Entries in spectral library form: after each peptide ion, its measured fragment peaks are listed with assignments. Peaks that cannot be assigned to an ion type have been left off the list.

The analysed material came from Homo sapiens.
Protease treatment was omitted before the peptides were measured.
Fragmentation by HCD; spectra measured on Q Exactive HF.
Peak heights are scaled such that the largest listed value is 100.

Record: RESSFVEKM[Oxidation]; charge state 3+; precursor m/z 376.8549
84.0457	13	immonium E-H2O
84.0821	46	immonium K-NH3
102.0564	11	immonium E
112.0881	6	immonium R-NH3
120.0820	100	immonium F
166.0542	7	y1
286.1526	7	b2
294.1505	20	y2
405.1840	13	y3-H2O
423.1939	22	y3
432.2243	13	a4
442.2067	16	b4-H2O
460.2185	36	b4
522.2643	14	y4
579.2946	15	a5
607.2894	22	b5
Confidence: high

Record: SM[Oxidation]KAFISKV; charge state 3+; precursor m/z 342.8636
72.0821	40	immonium V
84.0821	36	immonium K-NH3
86.0977	100	immonium L/I
118.0876	9	y1
120.0820	52	immonium F
171.0779	10	b2-CH4SO
235.0768	10	b2
246.1833	19	y2
333.2159	42	y3
370.2120	8	b4-CH4SO
416.1991	6	b4-H2O
434.2105	8	b4
446.3013	13	y4
517.2819	6	b5-CH4SO
581.2791	6	b5
Confidence: high